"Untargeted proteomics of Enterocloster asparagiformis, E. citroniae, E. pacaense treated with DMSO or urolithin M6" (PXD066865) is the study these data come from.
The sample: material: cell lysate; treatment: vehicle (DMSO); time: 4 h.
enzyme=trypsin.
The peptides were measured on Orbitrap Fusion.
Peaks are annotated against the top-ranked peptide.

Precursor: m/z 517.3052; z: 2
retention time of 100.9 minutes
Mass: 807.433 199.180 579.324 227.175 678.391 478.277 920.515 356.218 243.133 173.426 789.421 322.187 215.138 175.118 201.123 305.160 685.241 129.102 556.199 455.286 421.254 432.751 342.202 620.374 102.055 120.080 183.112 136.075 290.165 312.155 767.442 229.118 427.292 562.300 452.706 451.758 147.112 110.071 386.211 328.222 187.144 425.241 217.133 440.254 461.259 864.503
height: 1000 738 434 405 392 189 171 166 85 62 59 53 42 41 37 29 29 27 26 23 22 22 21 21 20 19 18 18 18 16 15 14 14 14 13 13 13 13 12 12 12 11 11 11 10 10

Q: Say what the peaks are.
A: 175.12 [y1 +R], 322.19 [y2 +F], 421.25 [y3 +V], 478.28 [y4 +G], 579.32 [y5 +T], 290.17 [y5 2+], 678.39 [y6 +V], 807.43 [y7 +E], 920.52 [y8 +L], 227.18 [b2 +IL], 356.22 [b3 +E], 455.29 [b4 +V], 305.16 [y2-NH3], 562.30 [y5-NH3], 789.42 [y7-H2O], 451.76 [y8-H2O 2+], 199.18 [a2], 328.22 [a3], 427.29 [a4], 183.11 [int(VT-H2O)], 201.12 [int(VT)], 215.14 [int(LE-CO)], 229.12 [int(EV)], 243.13 [int(LE)], 342.20 [int(LEV)], 102.06 [immonium E], 120.08 [immonium F]

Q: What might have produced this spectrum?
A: ILEVTGVFR
Reliability: almost certain, 99%
Probable second peptide in the scan: HSSDEEPFAALAFK, 3+, precursor 516.92. Ions: 147.11 [y1], 556.20 [b5], 620.37 [y6], 685.24 [b6], 767.44 [y7]